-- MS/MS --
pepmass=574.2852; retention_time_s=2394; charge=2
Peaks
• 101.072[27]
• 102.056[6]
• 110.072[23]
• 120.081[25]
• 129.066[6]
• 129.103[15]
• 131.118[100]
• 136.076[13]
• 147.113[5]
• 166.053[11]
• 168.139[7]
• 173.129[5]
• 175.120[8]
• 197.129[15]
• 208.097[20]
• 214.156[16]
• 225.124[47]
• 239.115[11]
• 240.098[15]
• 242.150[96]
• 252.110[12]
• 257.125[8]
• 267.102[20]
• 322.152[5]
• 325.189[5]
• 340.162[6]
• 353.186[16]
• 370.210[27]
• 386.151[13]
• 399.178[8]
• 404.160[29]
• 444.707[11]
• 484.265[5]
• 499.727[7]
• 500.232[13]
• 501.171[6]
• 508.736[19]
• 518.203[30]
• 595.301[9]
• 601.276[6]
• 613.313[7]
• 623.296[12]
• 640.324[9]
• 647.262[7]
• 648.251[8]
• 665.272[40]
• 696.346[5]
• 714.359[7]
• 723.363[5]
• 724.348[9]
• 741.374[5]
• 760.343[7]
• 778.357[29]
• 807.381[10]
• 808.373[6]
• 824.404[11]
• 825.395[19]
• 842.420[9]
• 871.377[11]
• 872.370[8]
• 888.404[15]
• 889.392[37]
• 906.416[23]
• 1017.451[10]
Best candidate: LQQLFNHTM(ox), 0.99
Modifications: oxidation on M9; Elemental formula: C50H78N14O15S; Theoretical neutral mass: 1146.5492 Da; Precursor error: +5.8 ppm; Bond coverage: 7 of 8; Neutral mass: 1146.556 Da; Residues whose order the peaks leave open: L1-Q2
Peak assignments:
166.053 y1 +M(ox)
267.102 y2 +T
404.160 y3 +H
518.203 y4 +N
665.272 y5 +F
778.357 y6 +L
906.416 y7 +Q
242.150 b2 +LQ
370.210 b3 +Q
102.056 y1-CH4SO
340.162 y3-CH4SO
386.151 y3-H2O
601.276 y5-CH4SO
647.262 y5-H2O
648.251 y5-NH3
714.359 y6-CH4SO
760.343 y6-H2O
842.420 y7-CH4SO
888.404 y7-H2O
889.392 y7-NH3
444.707 y7-H2O^2+
1017.451 y8-NH3
508.736 y8-H2O^2+
225.124 b2-NH3
353.186 b3-NH3
214.156 a2
239.115 internal HT
252.110 internal NH
257.125 internal QQ
399.178 internal FNH
101.072 imm Q
110.072 imm H
120.081 imm F

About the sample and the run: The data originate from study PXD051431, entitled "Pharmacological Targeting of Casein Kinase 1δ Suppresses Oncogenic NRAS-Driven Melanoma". The biological source of the sample is Homo sapiens. The sample: strain: SK-MEL-103; material: cells; treatment: bait: FLAG-S-NRAS Q61R; extract: tandem affinity purification (anti-FLAG then S-protein). The protein sample was treated with trypsin for digestion. Instrument and fragmentation method: Q Exactive, HCD.